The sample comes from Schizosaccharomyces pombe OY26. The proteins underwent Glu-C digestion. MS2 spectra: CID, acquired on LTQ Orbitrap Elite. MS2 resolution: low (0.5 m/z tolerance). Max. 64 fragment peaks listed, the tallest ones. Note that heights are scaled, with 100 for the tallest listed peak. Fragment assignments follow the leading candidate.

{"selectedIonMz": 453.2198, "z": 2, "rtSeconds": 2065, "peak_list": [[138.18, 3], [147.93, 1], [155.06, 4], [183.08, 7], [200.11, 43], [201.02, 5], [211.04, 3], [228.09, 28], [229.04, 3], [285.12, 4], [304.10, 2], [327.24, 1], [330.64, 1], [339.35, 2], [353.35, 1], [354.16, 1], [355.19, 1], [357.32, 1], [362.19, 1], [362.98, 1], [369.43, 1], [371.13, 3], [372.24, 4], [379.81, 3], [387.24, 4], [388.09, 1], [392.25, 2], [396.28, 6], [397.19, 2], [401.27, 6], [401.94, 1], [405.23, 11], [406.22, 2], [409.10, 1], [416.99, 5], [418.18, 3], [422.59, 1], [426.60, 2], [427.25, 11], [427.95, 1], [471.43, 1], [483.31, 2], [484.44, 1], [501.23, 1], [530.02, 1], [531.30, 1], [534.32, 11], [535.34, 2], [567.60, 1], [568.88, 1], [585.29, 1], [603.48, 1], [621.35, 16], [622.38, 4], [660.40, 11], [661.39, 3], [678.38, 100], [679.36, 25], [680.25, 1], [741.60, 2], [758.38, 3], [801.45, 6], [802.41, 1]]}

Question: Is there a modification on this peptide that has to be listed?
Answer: The answer is no.

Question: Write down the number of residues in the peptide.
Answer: Its length is 8 residues.

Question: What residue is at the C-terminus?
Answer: Glutamate, E.

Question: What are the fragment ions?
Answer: 200.11 (a2), 211.04 (b2-NH3), 228.09 (b2), 285.12 (b3), 304.10 (y2), 372.24 (b4), 396.28 (y7^2+), 405.23 (y3), 406.22 (y3 M+1), 534.32 (y4), 535.34 (y4 M+1), 621.35 (y5), 622.38 (y5 M+1), 660.40 (y6-H2O), 678.38 (y6), 679.36 (y6 M+1), 758.38 (b7)

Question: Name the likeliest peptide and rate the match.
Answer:
  NLGSETRE (0.99)

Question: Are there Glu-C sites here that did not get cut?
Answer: Missed cleavage count: 1; located after E5.

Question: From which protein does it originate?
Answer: Vesicle-associated membrane protein-associated protein scs2 (scs2, O60119), residues 313 to 320.

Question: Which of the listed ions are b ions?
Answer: b2, b3, b4 and b7.